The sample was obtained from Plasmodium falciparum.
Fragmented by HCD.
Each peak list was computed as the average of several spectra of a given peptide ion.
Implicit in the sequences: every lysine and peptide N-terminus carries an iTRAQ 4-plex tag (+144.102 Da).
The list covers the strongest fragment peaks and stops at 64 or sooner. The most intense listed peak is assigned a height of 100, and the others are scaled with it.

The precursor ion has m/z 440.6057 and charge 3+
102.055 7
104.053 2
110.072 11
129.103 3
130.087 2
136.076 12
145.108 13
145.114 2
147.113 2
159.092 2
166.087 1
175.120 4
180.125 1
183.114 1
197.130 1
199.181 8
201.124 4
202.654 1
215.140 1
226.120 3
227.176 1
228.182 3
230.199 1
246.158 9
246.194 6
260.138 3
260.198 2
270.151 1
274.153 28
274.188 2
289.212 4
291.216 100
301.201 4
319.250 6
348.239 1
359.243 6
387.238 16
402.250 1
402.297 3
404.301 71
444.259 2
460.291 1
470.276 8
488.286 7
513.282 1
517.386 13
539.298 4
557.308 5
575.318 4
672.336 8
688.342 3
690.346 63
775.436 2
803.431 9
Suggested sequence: EITSDLLIK
Assignment confidence: very high, 99%
Next best: -
Theoretical neutral mass: 1318.7952 Da | Matched intensity: 80%
Assignments: 291.216 [y1+] | 404.301 [y2+] | 202.654 [y2++] | 517.386 [y3+] | 274.153 [b1+] | 387.238 [b2+] | 488.286 [b3+] | 575.318 [b4+] | 690.346 [b5+] | 803.431 [b6+] | 274.188 [y1-NH3+] | 470.276 [b3-H2O+] | 557.308 [b4-H2O+] | 672.336 [b5-H2O+] | 246.158 [a1+] | 359.243 [a2+] | 460.291 [a3+] | 775.436 [a6+] | 197.130 [int(IT-H2O)] | 199.181 [int(LL-CO)] | 215.140 [int(IT)] | 227.176 [int(LL)] | 102.055 [immonium E] | 145.108 [cleaved tag]